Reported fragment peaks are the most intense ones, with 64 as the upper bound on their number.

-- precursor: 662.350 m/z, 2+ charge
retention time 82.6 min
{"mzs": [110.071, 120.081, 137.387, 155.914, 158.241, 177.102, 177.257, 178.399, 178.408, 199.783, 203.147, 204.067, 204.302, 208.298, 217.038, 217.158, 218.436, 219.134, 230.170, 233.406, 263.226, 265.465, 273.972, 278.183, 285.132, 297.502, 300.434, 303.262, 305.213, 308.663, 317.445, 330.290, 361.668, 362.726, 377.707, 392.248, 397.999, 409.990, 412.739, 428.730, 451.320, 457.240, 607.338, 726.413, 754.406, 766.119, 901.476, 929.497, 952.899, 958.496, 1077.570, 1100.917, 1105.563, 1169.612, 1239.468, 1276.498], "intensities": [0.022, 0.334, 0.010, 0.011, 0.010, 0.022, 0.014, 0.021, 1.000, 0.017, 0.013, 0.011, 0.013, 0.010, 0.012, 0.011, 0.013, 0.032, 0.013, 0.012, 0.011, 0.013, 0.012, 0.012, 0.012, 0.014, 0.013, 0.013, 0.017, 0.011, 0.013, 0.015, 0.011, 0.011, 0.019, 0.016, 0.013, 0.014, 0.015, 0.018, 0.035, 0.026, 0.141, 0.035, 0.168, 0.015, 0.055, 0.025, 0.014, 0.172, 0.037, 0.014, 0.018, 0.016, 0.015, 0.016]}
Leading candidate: (tmtpro)-STNFFGFLS
ID confidence: 99%
Formula: C57[13C]7H91N11[15N]2O17 | Monoisotopic mass: 1322.6831 Da | Share of listed intensity explained: 38% | Cleavages seen: 6 of 8 | Taxon: Homo sapiens
Marked peaks:
  120.081 imm F
  958.496 b(6)
  754.406 b(4)
  607.338 b(3)
  901.476 b(5)
  1077.570 a(7)
  726.413 a(4)
  219.134 y(2)
  1105.563 b(7)
  305.213 cleaved tag
  392.248 b(1)

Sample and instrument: organism=Homo sapiens. Cleaved with trypsin. Acquired on Orbitrap Fusion Lumos with HCD.